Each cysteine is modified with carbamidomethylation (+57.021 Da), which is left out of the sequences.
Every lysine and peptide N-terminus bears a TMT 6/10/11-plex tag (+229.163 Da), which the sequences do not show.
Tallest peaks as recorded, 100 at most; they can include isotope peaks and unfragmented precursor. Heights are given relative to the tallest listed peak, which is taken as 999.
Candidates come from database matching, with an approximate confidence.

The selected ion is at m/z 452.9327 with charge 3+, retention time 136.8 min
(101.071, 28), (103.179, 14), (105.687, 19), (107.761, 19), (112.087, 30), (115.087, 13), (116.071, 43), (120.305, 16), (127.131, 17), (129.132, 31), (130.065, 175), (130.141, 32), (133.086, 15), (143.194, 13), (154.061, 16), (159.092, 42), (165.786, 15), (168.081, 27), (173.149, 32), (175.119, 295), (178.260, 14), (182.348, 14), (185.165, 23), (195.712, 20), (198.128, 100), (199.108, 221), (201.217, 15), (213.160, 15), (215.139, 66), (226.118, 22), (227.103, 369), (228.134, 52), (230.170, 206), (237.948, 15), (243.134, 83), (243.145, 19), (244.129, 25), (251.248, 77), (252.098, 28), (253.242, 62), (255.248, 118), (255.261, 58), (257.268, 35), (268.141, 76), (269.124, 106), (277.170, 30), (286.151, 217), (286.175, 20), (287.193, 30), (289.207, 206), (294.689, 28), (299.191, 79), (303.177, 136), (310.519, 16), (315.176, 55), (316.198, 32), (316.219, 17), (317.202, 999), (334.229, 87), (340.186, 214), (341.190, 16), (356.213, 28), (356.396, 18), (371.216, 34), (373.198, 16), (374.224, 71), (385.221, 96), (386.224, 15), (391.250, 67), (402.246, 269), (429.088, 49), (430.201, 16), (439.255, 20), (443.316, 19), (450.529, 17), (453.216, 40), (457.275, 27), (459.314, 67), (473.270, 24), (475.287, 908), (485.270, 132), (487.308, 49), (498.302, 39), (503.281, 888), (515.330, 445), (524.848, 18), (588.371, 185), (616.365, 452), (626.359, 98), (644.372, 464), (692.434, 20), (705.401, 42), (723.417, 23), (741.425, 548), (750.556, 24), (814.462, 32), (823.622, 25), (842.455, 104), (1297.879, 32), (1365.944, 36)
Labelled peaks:
175.119,y1
303.177,y2
402.246,y3
515.330,y4
644.372,y5
741.425,y6
371.216,y6^2+
317.202,b1
503.281,b2
616.365,b3
842.455,b5
286.151,y2-17
385.221,y3-17
498.302,y4-17
626.359,y5-18
723.417,y6-18
485.270,b2-18
289.207,a1
475.287,a2
588.371,a3
814.462,a5
185.165,LV-28 internal
199.108,PE-28 internal
213.160,LV internal
215.139,EL-28 internal
227.103,PE internal
228.134,VQ internal
243.134,EL internal
340.186,LPE internal
439.255,PELV internal
101.071,Imm-Q
112.087,Imm-R-17
159.092,Imm-W
230.170,whole tag
127.131,reporter
129.132,reporter
130.141,reporter
341.190,LPE internal isotope
386.224,y3-17 isotope
Suggested sequence: SWLPELVQR (prob. 0.99)
Modified residues: only the fixed ones
Elemental formula: C60[13C]4H102N15[15N]O16
Calculated mass: 1355.7764 Da
Error: -0.1 ppm
Intensity explained: 78%
Backbone bonds with an ion: 8 of 8
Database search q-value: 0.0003

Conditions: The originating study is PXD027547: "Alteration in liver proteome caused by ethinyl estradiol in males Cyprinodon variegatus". The sample material stems from Cyprinodon variegatus. The sample: run type: fraction series; material: liver; sex: male; TMT mix: 5 ethinyl estradiol 100 ng/L pools and 5 solvent control (DMSO) pools; time: 7 days exposure. The proteins underwent trypsin digestion. Which instrument? LTQ Orbitrap Elite.